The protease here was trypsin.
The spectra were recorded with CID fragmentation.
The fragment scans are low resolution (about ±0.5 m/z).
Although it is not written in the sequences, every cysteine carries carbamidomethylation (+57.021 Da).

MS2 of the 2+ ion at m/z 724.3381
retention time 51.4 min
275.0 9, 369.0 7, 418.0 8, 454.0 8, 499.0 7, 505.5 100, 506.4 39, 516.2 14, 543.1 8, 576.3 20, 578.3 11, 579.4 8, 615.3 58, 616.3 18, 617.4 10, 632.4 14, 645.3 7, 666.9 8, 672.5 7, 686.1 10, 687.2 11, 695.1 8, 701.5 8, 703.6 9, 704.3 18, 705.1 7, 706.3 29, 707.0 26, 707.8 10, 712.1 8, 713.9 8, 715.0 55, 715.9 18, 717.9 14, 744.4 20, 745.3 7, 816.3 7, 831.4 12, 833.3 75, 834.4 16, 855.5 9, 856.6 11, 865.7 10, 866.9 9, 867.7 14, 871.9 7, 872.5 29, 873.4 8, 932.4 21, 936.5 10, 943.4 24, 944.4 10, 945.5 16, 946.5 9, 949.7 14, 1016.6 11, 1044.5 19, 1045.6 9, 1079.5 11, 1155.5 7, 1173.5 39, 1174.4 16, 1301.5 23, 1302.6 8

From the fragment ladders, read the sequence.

The neutral mass is 1446.662 Da for the 2+ precursor at m/z 724.3381.

Reading from the C-terminal end, the y series starts at water plus a proton (19.018):
y2 275.0: +256.0 = a gap consistent with K/Q + K/Q
y ion 576.3: +301.3 = a gap consistent with D + W
y ion 704.3: +128.0 = K/Q
y ion 833.3: +129.0 = E
y ion 932.4: +99.1 = V
y ion 1079.5: +147.1 = F
Gap between the last y ion and the whole peptide (MH+): 368.2 = an unassigned stretch

The b-ion series, read from the N-terminus, with a start of 1.007 (one proton):
b ion 516.2: +515.2 = an unassigned stretch
b ion 615.3: +99.1 = V
b ion 744.4: +129.1 = E
b ion 872.5: +128.1 = K/Q
b ion 943.4: +70.9 = A
b ion 1044.5: +101.1 = T
b ion 1173.5: +129.0 = E
b ion 1301.5: +128.0 = K/Q
Between the last b ion and the whole peptide (MH+ - H2O): 128.2 = K/Q

Sequence with mass gaps: {368.2}FVE(K/Q)ATE(K/Q)(K/Q).

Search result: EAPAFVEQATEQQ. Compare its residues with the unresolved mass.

EAPA accounts for the 368.2 gap (calc. 368.170).
The peptide's calculated mass is 1446.663 Da.

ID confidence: almost certain
Fragment annotation:
y7: 833.3
b6: 615.3
prec-H2O²⁺: 715.0
b11: 1173.5
b8: 872.5
b9: 943.4
b12: 1301.5
y8: 932.4
b7: 744.4
y5: 576.3
b10: 1044.5
b6 13C: 616.3
y6: 704.3
y7 13C: 834.4
b11 13C: 1174.4
b5: 516.2
y9: 1079.5
y6-NH3: 687.2
b9 13C: 944.4
y2: 275.0
b10 13C: 1045.6
b12 13C: 1302.6
b8 13C: 873.4
y7-NH3: 816.3
b11-H2O: 1155.5
y6 13C: 705.1
b7 13C: 745.3